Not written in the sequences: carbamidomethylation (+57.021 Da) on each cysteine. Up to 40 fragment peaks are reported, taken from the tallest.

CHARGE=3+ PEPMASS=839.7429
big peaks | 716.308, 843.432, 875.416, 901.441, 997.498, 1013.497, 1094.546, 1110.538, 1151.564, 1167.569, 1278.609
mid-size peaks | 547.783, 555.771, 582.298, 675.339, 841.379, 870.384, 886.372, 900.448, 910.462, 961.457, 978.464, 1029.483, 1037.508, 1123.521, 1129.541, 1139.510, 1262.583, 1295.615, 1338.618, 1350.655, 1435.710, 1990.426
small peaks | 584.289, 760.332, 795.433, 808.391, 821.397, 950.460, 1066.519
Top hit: GDTGAKGEPGPVGVQGPP[+15.9949]GPAGEEGKR
Conf.: 35%
Not ruled out: other - 65%
Neutral mass: 2516.207 Da
Peak annotations:
555.771,y11++
584.289,y12++
675.339,y6+
716.308,b8+
843.432,y8+
870.384,b10+
900.448,y9+
901.441,y19++
950.460,b22++
1013.497,y10+
1066.519,b12+
1110.538,y11+
1123.521,b13+
1167.569,y12+
1278.609,y13-NH3+
1295.615,y13+
1350.655,b15+

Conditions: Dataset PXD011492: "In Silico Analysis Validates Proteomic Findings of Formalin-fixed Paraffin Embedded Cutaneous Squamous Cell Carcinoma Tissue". The biological source of the sample is Homo sapiens. Recorded for this sample: material: skin tissue, formalin-fixed paraffin-embedded, laser-capture microdissected; clinical group: cutaneous squamous cell carcinoma tumor. Peptides were produced with trypsin as the protease. Instrument = LTQ Orbitrap.